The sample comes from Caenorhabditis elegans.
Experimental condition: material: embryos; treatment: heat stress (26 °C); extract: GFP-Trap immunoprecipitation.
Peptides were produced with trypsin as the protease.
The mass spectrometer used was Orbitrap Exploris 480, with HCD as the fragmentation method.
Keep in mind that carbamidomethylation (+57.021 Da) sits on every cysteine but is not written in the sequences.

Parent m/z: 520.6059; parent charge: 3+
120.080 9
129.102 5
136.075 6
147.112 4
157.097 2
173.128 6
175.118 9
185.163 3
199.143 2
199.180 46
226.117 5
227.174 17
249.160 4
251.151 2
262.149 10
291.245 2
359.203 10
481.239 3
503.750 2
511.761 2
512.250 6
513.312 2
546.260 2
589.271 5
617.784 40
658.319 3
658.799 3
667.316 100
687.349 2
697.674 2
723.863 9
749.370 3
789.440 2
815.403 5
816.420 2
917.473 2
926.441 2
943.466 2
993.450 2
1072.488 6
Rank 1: LIVGSEEDGRLESR
Confidence in the match: 0.99
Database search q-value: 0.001 | Precursor neutral mass: 1558.796 Da | Residues whose order the peaks leave open: S5-E6, E7-D8, G9-E12
Assigned peaks:
120.080 9 n/a
129.102 5 VG-CO internal
136.075 6 n/a
147.112 4 n/a
157.097 2 VG internal
173.128 6 n/a
175.118 9 y1
185.163 3 n/a
199.143 2 n/a
199.180 46 a2
226.117 5 n/a
227.174 17 b2
249.160 4 n/a
251.151 2 n/a
262.149 10 y2
291.245 2 n/a
359.203 10 y6(2+)
481.239 3 y8(2+)
503.750 2 n/a
511.761 2 n/a
512.250 6 n/a
513.312 2 n/a
546.260 2 n/a
589.271 5 y10(2+)
617.784 40 y11(2+)
658.319 3 y12-H2O(2+)
658.799 3 y12-NH3(2+)
667.316 100 y12(2+)
687.349 2 n/a
697.674 2 n/a
723.863 9 y13(2+)
749.370 3 n/a
789.440 2 n/a
815.403 5 y7-NH3
816.420 2 n/a
917.473 2 n/a
926.441 2 n/a
943.466 2 y8-H2O
993.450 2 n/a
1072.488 6 y9-H2O